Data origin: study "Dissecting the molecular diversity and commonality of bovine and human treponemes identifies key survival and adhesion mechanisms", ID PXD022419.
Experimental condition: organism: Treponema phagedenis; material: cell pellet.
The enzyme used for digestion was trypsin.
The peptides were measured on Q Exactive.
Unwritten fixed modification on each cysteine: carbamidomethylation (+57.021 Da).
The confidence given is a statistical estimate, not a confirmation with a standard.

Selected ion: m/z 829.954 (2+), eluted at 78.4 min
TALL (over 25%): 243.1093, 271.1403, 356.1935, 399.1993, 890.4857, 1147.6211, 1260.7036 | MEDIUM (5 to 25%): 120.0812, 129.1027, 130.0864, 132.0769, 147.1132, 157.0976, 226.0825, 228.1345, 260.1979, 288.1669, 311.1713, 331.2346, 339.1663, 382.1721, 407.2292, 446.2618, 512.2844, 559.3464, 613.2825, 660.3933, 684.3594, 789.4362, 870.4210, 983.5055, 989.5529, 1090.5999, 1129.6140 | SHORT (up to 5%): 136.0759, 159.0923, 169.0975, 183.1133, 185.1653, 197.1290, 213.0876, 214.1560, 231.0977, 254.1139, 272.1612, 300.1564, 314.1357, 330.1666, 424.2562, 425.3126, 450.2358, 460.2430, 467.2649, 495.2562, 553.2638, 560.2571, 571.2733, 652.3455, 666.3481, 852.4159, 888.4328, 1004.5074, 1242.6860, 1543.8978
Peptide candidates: {"[Carbamyl]-LNQIGTVTETIDAIK": 0.75, "none of these": 0.25}
Neutral mass: 1657.893 Da
What each peak is: a1 = 129.10, y1-NH3 = 130.09, y1 = 147.11, b1 = 157.10, TE-H2O internal = 213.09, TE internal = 231.10, NQ internal = 243.11, b2-NH3 = 254.11, y2 = 260.20, b2 = 271.14, IGT internal = 272.16, IDA internal = 300.16, VTE internal = 330.17, y3 = 331.23, NQI internal = 356.19, b3-NH3 = 382.17, b3 = 399.20, y4 = 446.26, b4-NH3 = 495.26, b4 = 512.28, y5 = 559.35, b6-H2O = 652.35, y6 = 660.39, y7 = 789.44, y8 = 890.49, y9 = 989.55, y10 = 1090.60, y11-H2O = 1129.61, y11 = 1147.62, y12-H2O = 1242.69, y12 = 1260.70